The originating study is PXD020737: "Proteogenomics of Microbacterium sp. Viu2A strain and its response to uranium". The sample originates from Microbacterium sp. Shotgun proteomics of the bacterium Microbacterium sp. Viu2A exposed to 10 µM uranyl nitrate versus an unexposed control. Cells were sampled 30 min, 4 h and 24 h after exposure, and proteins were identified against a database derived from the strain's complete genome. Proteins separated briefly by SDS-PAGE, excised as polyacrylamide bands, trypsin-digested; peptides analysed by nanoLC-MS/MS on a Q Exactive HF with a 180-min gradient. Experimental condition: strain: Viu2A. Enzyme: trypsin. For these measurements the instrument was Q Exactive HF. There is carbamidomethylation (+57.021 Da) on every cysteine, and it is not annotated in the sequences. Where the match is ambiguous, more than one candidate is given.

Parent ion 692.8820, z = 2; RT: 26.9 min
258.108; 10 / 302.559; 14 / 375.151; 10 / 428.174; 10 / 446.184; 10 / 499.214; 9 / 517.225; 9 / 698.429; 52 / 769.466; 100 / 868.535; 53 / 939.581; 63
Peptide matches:
* ASTDAAVAGKIQPR	0.90
Modified residues: none; Chemical formula: C58H101N19O20; Precursor mass error: +1.7 ppm; Bond coverage: 5 of 13; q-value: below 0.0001; Precursor neutral mass: 1383.749 Da; Order not shown by the fragments: A1-D4, G9-R14
Fragment matches: 698.429 (y6), 769.466 (y7), 868.535 (y8), 939.581 (y9), 375.151 (b4), 446.184 (b5), 517.225 (b6), 428.174 (b5-H2O), 499.214 (b6-H2O), 258.108 (DAA internal)